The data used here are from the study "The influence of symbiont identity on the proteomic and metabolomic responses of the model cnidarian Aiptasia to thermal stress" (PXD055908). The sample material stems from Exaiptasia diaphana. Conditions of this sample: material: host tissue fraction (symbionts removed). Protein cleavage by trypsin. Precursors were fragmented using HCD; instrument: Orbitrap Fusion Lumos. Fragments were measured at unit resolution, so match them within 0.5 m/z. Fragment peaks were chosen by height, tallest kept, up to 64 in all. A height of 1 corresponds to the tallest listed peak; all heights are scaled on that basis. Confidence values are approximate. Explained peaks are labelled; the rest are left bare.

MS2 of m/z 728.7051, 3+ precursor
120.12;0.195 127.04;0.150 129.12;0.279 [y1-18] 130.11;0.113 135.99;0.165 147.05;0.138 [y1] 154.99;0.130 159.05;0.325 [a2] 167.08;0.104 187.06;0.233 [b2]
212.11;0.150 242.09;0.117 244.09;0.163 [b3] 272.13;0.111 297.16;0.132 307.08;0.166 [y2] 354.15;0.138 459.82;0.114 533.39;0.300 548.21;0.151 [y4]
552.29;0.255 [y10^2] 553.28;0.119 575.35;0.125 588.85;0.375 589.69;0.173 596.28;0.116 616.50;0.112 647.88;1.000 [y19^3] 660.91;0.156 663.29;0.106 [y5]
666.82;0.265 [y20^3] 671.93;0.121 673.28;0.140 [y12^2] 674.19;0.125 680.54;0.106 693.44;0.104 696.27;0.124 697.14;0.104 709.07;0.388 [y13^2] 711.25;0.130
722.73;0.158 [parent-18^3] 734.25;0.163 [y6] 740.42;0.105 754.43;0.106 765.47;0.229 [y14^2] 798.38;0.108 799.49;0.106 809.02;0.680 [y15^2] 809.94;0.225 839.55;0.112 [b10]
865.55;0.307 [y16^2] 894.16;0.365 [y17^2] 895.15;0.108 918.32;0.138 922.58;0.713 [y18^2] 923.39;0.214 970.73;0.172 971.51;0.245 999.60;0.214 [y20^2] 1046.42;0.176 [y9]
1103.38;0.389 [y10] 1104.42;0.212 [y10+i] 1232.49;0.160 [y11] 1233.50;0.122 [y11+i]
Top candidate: DAGPGGLSLAIEGPSKADIQC[Carbamidomethyl]K
Certainty: very high
Modified residues: carbamidomethylation on C21; Elemental formula: C92H154N26O33S; Calculated monoisotopic mass: 2183.0892 Da; Precursor mass error: +1.9 ppm; Intensity explained: 58%; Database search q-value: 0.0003; Protein match: Calponin-homology (CH) domain-containing protein (A0A913WYH0); Location: 1955-1976; Measured neutral mass: 2183.093 Da; Residues the ladder does not order: D1-A2, P14-K16, I19-Q20